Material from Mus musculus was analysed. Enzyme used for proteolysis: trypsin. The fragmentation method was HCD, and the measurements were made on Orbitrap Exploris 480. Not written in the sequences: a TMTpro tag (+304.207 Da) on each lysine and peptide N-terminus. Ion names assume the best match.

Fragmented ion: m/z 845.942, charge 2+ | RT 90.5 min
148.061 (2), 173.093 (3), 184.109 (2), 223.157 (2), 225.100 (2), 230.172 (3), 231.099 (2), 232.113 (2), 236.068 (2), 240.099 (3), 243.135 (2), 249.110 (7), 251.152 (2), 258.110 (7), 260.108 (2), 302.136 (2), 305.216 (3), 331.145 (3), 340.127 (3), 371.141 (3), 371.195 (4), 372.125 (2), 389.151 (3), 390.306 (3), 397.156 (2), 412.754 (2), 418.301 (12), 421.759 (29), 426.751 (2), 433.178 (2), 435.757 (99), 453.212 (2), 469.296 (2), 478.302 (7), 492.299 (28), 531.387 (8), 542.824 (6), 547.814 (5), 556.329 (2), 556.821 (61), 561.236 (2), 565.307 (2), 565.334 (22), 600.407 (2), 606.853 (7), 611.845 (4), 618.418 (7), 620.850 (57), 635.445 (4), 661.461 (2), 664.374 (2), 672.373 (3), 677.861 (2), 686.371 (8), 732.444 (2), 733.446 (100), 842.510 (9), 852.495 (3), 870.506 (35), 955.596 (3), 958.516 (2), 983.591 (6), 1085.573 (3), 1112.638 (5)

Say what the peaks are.
733.446 (b4) | 556.821 (b7(2+)) | 620.850 (b8(2+)) | 870.506 (b5) | 492.299 (b6(2+)) | 418.301 (b1) | 842.510 (a5) | 686.371 (b9(2+)) | 531.387 (b2) | 249.110 (y2) | 618.418 (b3) | 258.110 (internal-EQ) | 983.591 (b6) | 547.814 (b7-18(2+)) | 1112.638 (b7) | 611.845 (b8-18(2+)) | 371.195 (internal-IEQ) | 371.141 (internal-EQM-18) | 390.306 (a1) | 331.145 (internal-QMA) | 240.099 (internal-EQ-18) | 340.127 (internal-SDH) | 852.495 (b5-18) | 389.151 (internal-EQM) | 955.596 (a6) | 173.093 (internal-AT) | 305.216 (cleaved tag) | 148.061 (y1) | 223.157 (internal-HI-28) | 677.861 (b9-17(2+)) | 251.152 (internal-HI) | 561.236 (y5-18) | 302.136 (y3-18) | 433.178 (y4-18) | 243.135 (internal-IE) | 232.113 (internal-QM-28) | 231.099 (y2-18) | 260.108 (internal-QM) | 453.212 (internal-LSDH) | 600.407 (b3-18)

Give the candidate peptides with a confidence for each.
1. LLSDHIEQMATE: very strong, 99%

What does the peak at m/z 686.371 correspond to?
Identity of m/z 686.371: b9(2+) - the first 9 residues (LLSDHIEQM), charge 2+.

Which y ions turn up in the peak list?
y1 and y2.

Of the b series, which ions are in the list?
b1, b2, b3, b4, b5, b6, b7, b8 and b9.